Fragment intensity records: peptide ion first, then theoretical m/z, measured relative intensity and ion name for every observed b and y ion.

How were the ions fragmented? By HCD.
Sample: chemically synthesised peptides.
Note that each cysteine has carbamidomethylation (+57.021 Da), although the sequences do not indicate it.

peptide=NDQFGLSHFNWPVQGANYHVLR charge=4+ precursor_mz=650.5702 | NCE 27
627.341 [100] = y(11)^2, 699.026 [58] = y(18)^3, 748.048 [53] = y(19)^3, 929.495 [41] = y(8),
1057.554 [39] = y(9), 358.136 [36] = b(3), 230.077 [35] = b(2), 642.324 [29] = y(16)^3,
418.563 [26] = y(11)^3, 529.281 [20] = y(9)^2, 720.381 [17] = y(12)^2, 465.251 [15] = y(8)^2,
801.437 [15] = y(6), 524.330 [13] = y(4), 578.815 [10] = y(10)^2, 829.077 [10] = y(21)^3,
505.204 [9] = b(4), 790.735 [9] = y(20)^3, 175.119 [8] = y(1), 687.394 [8] = y(5),
1253.675 [8] = y(11), 288.203 [7] = y(2), 613.313 [7] = y(15)^3, 1160.512 [7] = b(10),
387.271 [6] = y(3), 401.222 [6] = y(6)^2, 680.018 [6] = y(17)^3, 777.402 [6] = y(13)^2,
872.474 [6] = y(7), 1156.622 [6] = y(10), 673.799 [5] = b(11)^2, 344.200 [4] = y(5)^2,
480.590 [4] = y(12)^3, 962.982 [4] = y(16)^2, 1046.469 [4] = b(9), 262.669 [3] = y(4)^2,
580.760 [3] = b(10)^2, 850.936 [3] = y(14)^2, 1048.035 [3] = y(18)^2, 1185.598 [3] = y(20)^2,
1346.591 [3] = b(11), 436.741 [2] = y(7)^2, 675.310 [2] = b(6)

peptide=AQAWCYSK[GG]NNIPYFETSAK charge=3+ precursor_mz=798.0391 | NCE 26
942.457 [100] = y(8), 471.732 [18] = y(8)^2, 200.103 [17] = b(2), 271.140 [12] = b(3),
725.830 [11] = b(11)^2, 1097.007 [10] = y(17)^2, 669.288 [8] = b(10)^2, 1061.489 [7] = y(16)^2,
682.341 [6] = y(6), 968.449 [5] = y(15)^2, 457.219 [4] = b(4), 617.250 [4] = b(5),
780.313 [4] = b(6), 845.404 [4] = y(7), 1055.541 [4] = y(9), 612.267 [3] = b(9)^2,
888.434 [3] = y(14)^2, 1337.569 [3] = b(10), 1450.653 [3] = b(11), 136.074 [2] = immonium Y,
406.230 [2] = y(4), 535.272 [2] = y(5), 1283.627 [2] = y(11), 147.113 [1] = y(1),
867.345 [1] = b(7)

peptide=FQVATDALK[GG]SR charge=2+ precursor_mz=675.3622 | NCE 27
276.134 [100] = b(2), 1074.590 [90] = y(9), 975.522 [84] = y(8), 904.485 [50] = y(7),
375.203 [30] = b(3), 803.437 [23] = y(6), 688.410 [18] = y(5), 504.289 [13] = y(3),
617.373 [11] = y(4), 262.151 [9] = y(2), 446.240 [9] = b(4), 537.799 [6] = y(9)^2,
601.828 [4] = y(10)^2, 1088.573 [4] = b(9), 175.119 [2] = y(1), 452.746 [2] = y(7)^2,
488.265 [2] = y(8)^2, 547.287 [2] = b(5), 662.314 [2] = b(6), 733.352 [2] = b(7),
846.436 [2] = b(8)

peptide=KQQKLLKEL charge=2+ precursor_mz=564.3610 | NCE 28
498.814 [100] = b(8)^2, 434.292 [50] = b(7)^2, 999.620 [42] = y(8), 739.482 [33] = b(6),
389.239 [25] = y(3), 867.577 [25] = b(7), 871.561 [25] = y(7), 500.314 [17] = y(8)^2,
626.398 [17] = b(5), 261.145 [8] = y(2), 743.503 [8] = y(6)

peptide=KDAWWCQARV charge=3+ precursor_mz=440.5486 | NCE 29
473.283 [100] = y(4), 633.314 [71] = y(5), 345.224 [48] = y(3), 501.246 [26] = b(4),
317.160 [15] = y(5)^2, 244.129 [14] = b(2), 687.325 [14] = b(5), 344.166 [11] = b(5)^2,
274.187 [8] = y(2), 315.166 [8] = b(3), 118.086 [4] = y(1), 410.200 [4] = y(6)^2,
819.393 [4] = y(6), 251.126 [2] = b(4)^2, 424.181 [2] = b(6)^2, 847.356 [2] = b(6)

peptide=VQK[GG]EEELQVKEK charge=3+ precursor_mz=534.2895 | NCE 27
687.367 [100] = y(10)^2, 228.134 [24] = b(2), 631.377 [24] = y(5), 751.396 [23] = y(11)^2,
503.319 [21] = y(4), 566.298 [13] = y(9)^2, 857.400 [13] = b(6), 372.734 [12] = y(6)^2,
744.461 [11] = y(6), 404.250 [10] = y(3), 147.113 [6] = y(1), 276.155 [6] = y(2),
470.272 [6] = b(3), 728.357 [6] = b(5), 970.484 [6] = b(7), 429.204 [5] = b(6)^2,
501.777 [5] = y(8)^2, 873.504 [5] = y(7), 437.256 [4] = y(7)^2, 485.746 [4] = b(7)^2,
727.878 [4] = b(11)^2, 599.315 [3] = b(4), 1002.547 [3] = y(8), 1098.543 [3] = b(8),
316.192 [2] = y(5)^2, 549.775 [2] = b(8)^2, 1131.589 [2] = y(9), 252.163 [1] = y(4)^2,
1197.611 [1] = b(9)

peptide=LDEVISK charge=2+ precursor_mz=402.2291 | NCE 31
690.367 [100] = y(6), 234.145 [56] = y(2), 575.340 [44] = y(5), 347.229 [38] = y(3),
229.118 [35] = b(2), 446.297 [19] = y(4), 147.113 [17] = y(1), 457.229 [11] = b(4),
358.161 [10] = b(3)

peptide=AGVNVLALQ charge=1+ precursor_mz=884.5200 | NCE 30
441.246 [100] = b(5), 625.367 [89] = b(7), 342.177 [81] = b(4), 554.330 [64] = b(6),
260.160 [48] = y(2), 444.282 [30] = y(4), 147.076 [27] = y(1), 228.134 [26] = b(3),
331.198 [18] = y(3)

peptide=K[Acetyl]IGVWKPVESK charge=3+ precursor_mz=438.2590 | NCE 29
559.309 [100] = y(5), 515.290 [58] = y(9)^2, 234.145 [33] = y(2), 280.158 [33] = y(5)^2,
284.197 [20] = b(2), 440.287 [19] = b(4), 571.832 [18] = y(10)^2, 341.218 [17] = b(3),
437.245 [16] = y(7)^2, 687.404 [15] = y(6), 873.483 [15] = y(7), 363.187 [13] = y(3),
626.366 [10] = b(5), 462.256 [9] = y(4), 147.113 [6] = y(1), 344.205 [3] = y(6)^2,
486.779 [3] = y(8)^2, 171.113 [2] = b(3)^2, 540.316 [1] = b(9)^2

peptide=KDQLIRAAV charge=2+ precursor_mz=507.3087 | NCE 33
885.515 [100] = y(8), 770.488 [64] = y(7), 529.346 [42] = y(5), 642.430 [36] = y(6),
244.129 [32] = b(2), 118.086 [30] = y(1), 416.262 [26] = y(4), 448.769 [26] = b(8)^2,
189.123 [11] = y(2), 377.732 [9] = b(6)^2, 413.251 [9] = b(7)^2, 372.188 [8] = b(3),
485.272 [8] = b(4), 754.457 [6] = b(6), 598.356 [4] = b(5)

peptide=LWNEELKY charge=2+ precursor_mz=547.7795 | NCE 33
795.388 [100] = y(6), 310.176 [52] = y(2), 981.468 [46] = y(7), 300.171 [42] = b(2),
182.081 [32] = y(1), 423.260 [20] = y(3), 681.345 [15] = y(5), 552.303 [12] = y(4),
672.299 [12] = b(5), 414.214 [7] = b(3), 491.237 [3] = y(7)^2, 543.256 [3] = b(4),
785.383 [3] = b(6)

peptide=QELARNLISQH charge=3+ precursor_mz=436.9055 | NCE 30
156.077 [100] = y(1), 371.167 [43] = y(3), 469.762 [28] = y(8)^2, 526.304 [28] = y(9)^2,
484.251 [19] = y(4), 434.243 [8] = y(7)^2, 590.825 [6] = y(10)^2, 258.108 [4] = b(2),
284.135 [3] = y(2), 513.291 [3] = b(9)^2, 597.336 [3] = y(5), 598.331 [3] = b(5),
577.320 [2] = b(10)^2, 711.378 [2] = y(6), 1025.574 [2] = b(9), 242.629 [1] = y(4)^2,
413.233 [1] = b(7)^2

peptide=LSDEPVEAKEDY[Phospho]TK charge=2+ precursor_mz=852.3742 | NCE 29
630.281 [100] = y(10)^2, 1259.556 [63] = y(10), 752.316 [28] = y(12)^2, 795.832 [27] = y(13)^2,
445.193 [23] = b(4), 694.803 [20] = y(11)^2, 934.392 [20] = y(7), 316.150 [16] = b(3),
863.355 [9] = y(6), 1162.503 [8] = y(9), 147.113 [7] = y(1), 491.190 [7] = y(3),
606.217 [7] = y(4), 1063.434 [7] = y(8), 735.260 [6] = y(5), 248.160 [5] = y(2),
641.314 [5] = b(6)